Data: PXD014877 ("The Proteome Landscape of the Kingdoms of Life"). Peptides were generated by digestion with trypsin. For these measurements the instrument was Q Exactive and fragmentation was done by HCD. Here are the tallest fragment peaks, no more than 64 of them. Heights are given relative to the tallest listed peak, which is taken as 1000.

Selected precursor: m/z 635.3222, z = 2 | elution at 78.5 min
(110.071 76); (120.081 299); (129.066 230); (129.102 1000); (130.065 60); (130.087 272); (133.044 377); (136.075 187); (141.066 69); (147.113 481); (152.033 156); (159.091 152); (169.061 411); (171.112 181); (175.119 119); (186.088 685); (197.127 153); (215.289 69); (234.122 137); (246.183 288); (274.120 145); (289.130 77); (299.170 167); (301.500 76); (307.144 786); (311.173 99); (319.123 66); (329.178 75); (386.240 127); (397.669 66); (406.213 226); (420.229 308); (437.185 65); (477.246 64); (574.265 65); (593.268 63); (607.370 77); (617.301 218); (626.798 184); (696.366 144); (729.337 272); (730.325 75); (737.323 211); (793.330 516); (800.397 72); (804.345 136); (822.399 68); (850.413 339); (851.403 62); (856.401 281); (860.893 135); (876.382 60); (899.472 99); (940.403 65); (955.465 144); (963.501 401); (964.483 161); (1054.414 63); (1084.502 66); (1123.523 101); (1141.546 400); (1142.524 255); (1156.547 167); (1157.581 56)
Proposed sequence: KGEVC[Carbamidomethyl]YLLC[Carbamidomethyl]K
Confidence in the match: 0.99
Lower-ranked matches: none found
Modifications: carbamidomethylation on C5 and carbamidomethylation on C9; Formula: C55H92N14O16S2; Precursor mass error: +3.3 ppm; Explained intensity: 46%; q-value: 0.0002; Observed mass: 1268.630 Da; Residues the ladder does not order: none
Marked peaks: 129.102: y1-H2O, 307.144: y2, 147.113: y1, 963.501: b8, 1141.546: y9, 133.044: Imm-C(cam), 850.413: b7, 420.229: y3, 856.401: y6, 130.087: y1-NH3, 737.323: b6, 136.075: Imm-Y, 626.798: parent-NH3++, 955.465: y7, 696.366: y5, 1123.523: b9, 289.130: y2-H2O, 1084.502: y8, 437.185: int(C[Carbamidomethyl]YL), 574.265: b5